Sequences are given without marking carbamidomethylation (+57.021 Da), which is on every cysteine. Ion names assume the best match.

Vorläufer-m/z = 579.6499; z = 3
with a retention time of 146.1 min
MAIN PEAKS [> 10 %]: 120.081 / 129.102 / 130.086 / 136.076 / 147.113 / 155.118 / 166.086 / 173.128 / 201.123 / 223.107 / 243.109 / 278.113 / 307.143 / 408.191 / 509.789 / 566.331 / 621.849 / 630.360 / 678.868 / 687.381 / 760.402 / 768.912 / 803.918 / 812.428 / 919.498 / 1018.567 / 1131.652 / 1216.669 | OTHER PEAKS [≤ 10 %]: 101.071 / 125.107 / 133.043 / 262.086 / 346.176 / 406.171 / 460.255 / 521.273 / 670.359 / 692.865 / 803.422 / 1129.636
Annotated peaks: 136.076 Y immonium, 812.428 y13^2, 768.912 y12^2, 687.381 y11^2, 173.128 a2, 408.191 y3, 201.123 b2, 307.143 y2, 1018.567 y8, 566.331 y9^2, 630.360 y10^2, 509.789 y8^2, 129.102 y1-H2O, 147.113 y1, 1131.652 y9, 621.849 y10-NH3^2, 243.109 int. NQ, 803.918 y13-NH3^2, 919.498 y7, 678.868 y11-NH3^2, 130.086 y1-NH3, 1216.669 b10, 760.402 y12-NH3^2, 278.113 int. YN, 262.086 int. TC, 521.273 y4, 803.422 y13-H2O^2, 460.255 y7^2, 101.071 Q immonium, 406.171 int. YNQ, 346.176 b3-H2O, 133.043 C(cam) immonium
Interpretation: LSYNQLVERIITCK
Confidence: high
Other possibilities: nothing close
Molecular formula: C76H129N21O23S
Mass error: -0.7 ppm
Matched intensity: 89%
Bond coverage: 11 of 13

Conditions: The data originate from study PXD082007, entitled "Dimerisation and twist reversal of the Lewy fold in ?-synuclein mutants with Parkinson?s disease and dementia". The sample comes from Homo sapiens. Experimental condition: material: brain; extract: sarkosyl-insoluble fraction; method: label-free LC-MS/MS, Q Exactive Plus. The enzyme used for digestion was trypsin. Precursor fragmentation: HCD.